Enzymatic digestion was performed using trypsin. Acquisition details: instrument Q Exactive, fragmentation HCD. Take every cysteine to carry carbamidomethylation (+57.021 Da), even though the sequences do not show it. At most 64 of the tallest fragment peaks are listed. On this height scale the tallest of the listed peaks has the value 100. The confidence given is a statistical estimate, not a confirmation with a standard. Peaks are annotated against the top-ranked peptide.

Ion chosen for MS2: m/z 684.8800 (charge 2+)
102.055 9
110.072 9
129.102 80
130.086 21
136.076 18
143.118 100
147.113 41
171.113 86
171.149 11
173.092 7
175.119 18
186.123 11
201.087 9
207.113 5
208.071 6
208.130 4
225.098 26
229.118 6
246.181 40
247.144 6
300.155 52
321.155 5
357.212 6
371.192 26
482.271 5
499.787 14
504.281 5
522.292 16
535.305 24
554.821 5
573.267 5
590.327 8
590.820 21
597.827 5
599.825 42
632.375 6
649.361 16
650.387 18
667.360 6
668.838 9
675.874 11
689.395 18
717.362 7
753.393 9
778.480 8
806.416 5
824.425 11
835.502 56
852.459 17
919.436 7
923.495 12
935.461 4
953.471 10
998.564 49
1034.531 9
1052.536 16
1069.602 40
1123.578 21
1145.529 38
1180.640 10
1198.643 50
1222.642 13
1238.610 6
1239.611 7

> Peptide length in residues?
Number of residues: 12.

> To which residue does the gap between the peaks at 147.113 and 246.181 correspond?
With a residue mass of 99.068, valine (V) matches the gap of 99.068.

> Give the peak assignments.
{"y(1) +K": 147.113, "y(2) +V": 246.181, "y(4) +FE": 522.292, "y(5) +K": 650.387, "y(6) +K": 778.480, "y(7) +G": 835.502, "y(8) +Y": 998.564, "y(8) 2+": 499.787, "y(9) +A": 1069.602, "y(9) 2+": 535.305, "y(10) +E": 1198.643, "y(10) 2+": 599.825, "y(11) 2+ +V": 649.361, "b(2) +AV": 171.113, "b(3) +E": 300.155, "b(4) +A": 371.192, "b(10)": 1123.578, "b(11) +V": 1222.642, "y(1)-H2O": 129.102, "y(1)-NH3": 130.086, "y(3)-H2O": 357.212, "y(4)-H2O": 504.281, "y(5)-H2O": 632.375, "y(10)-H2O": 1180.640, "y(10)-H2O 2+": 590.820, "b(6)-H2O": 573.267, "a(2)": 143.118, "parent-H2O 2+": 675.874, "int. EA-CO": 173.092, "int. GK": 186.123, "int. EA": 201.087, "int. VE": 229.118, "E immonium": 102.055, "Y immonium": 136.076}

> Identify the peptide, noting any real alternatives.
  AVEAYGKKFEVK (firm, 99%)

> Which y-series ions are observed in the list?
y1, y2, y4, y5, y6, y7, y8, y9, y10 and y11.